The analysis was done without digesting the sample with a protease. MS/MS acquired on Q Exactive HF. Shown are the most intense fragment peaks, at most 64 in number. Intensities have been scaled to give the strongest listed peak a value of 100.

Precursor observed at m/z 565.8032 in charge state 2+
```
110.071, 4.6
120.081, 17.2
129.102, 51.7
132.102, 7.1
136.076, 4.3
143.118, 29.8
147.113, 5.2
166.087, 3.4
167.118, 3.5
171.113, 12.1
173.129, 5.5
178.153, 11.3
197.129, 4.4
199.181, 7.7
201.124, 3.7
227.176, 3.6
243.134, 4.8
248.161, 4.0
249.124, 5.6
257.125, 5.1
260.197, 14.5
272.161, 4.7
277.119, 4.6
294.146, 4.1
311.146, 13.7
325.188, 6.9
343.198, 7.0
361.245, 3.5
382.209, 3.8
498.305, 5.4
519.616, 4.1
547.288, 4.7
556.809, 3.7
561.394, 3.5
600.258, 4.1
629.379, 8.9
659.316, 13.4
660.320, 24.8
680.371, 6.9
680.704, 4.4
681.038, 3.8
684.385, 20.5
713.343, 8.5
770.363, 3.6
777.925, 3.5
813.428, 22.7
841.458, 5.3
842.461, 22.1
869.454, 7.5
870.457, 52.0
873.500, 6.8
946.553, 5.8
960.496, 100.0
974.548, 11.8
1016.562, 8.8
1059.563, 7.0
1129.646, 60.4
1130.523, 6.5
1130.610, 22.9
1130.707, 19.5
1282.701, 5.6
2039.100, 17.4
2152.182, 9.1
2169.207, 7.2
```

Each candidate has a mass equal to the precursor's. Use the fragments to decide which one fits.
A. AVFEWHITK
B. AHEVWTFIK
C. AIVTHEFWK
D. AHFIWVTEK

AVFEWHITK, choice A. b and y ion matches: 10 for A, 3 for B, 2 for C and 2 for D.

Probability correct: 99%
Annotation: {"immonium H": 110.071, "immonium F": 120.081, "y_1-H2O": 129.102, "a_2": 143.118, "y_1": 147.113, "b_2": 171.113, "y_2": 248.161, "y_3": 361.245, "y_4": 498.305, "internal FEWH": 600.258, "y_5": 684.385, "b_6": 770.363, "y_6": 813.428, "y_7": 960.496, "y_8": 1059.563}